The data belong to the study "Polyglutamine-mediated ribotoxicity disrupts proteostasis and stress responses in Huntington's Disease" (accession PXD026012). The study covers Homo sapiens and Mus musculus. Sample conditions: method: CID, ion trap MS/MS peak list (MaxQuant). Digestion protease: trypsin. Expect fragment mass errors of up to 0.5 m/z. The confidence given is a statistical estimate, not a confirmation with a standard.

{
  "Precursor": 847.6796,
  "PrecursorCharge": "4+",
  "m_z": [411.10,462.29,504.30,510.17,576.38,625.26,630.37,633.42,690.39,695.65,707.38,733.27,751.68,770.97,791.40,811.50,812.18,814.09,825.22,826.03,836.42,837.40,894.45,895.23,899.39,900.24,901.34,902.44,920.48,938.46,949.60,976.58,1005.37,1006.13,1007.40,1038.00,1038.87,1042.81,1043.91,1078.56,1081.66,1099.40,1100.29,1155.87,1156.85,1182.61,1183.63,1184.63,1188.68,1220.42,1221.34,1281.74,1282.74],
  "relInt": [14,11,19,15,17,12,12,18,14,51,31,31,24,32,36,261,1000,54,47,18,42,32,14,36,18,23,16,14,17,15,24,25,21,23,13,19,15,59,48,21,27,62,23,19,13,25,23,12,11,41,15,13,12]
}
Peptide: [Carbamidomethyl]-IVKPNGEKPDEFESGISQALLELEMNSDLK (prob. 45%) / IVKPNGE[Carbamidomethyl]KPDEFESGISQALLELEMNSDLK (prob. 10%) / IVKPNGEKPD[Carbamidomethyl]EFESGISQALLELEMNSDLK (prob. 5%) / another sequence or form (prob. 40%)
The doubt is over which residue is modified.
Matched peaks under the best match:
707.38 y6
836.42 y7
949.60 y8
1042.81 b19^2
1078.56 y9
1099.40 b20^2
1220.42 b22^2